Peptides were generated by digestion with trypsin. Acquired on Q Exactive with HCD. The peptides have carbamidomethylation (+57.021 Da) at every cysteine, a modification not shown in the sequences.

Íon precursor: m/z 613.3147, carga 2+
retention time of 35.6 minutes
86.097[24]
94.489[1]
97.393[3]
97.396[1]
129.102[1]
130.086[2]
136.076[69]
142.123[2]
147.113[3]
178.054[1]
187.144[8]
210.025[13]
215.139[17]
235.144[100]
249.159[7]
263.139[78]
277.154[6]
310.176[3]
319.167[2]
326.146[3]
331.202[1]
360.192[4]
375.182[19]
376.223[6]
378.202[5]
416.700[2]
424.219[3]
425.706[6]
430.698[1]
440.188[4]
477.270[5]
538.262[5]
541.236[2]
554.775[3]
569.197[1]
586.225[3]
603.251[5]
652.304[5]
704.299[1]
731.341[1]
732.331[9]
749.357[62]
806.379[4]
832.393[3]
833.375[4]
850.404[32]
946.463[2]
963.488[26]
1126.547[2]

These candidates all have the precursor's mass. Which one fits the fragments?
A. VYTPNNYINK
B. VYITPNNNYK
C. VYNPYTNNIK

B
Matched fragment ions of the b and y series: 4 for A, 14 for B and 4 for C.

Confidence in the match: almost certain, 99%
What each peak is:
235.144 → a(2)
263.139 → b(2)
136.076 → imm(Y)
749.357 → y(6)
850.404 → y(7)
963.488 → y(8)
86.097 → imm(L/I)
375.182 → y(6)++
215.139 → int(IT)
732.331 → y(6)-NH3
187.144 → int(IT-CO)
249.159 → int(YI-CO)
376.223 → b(3)
425.706 → y(7)++
277.154 → int(YI)
538.262 → y(4)
477.270 → b(4)
603.251 → int(PNNNY)
378.202 → int(YIT)
652.304 → y(5)
440.188 → int(PNNN)
360.192 → int(YIT-H2O)
833.375 → y(7)-NH3
832.393 → y(7)-H2O
147.113 → y(1)
326.146 → int(PNN)
554.775 → y(9)-H2O++
310.176 → y(2)
424.219 → y(3)
946.463 → y(8)-NH3
130.086 → y(1)-NH3
416.700 → y(7)-H2O++
1126.547 → y(9)
129.102 → y(1)-H2O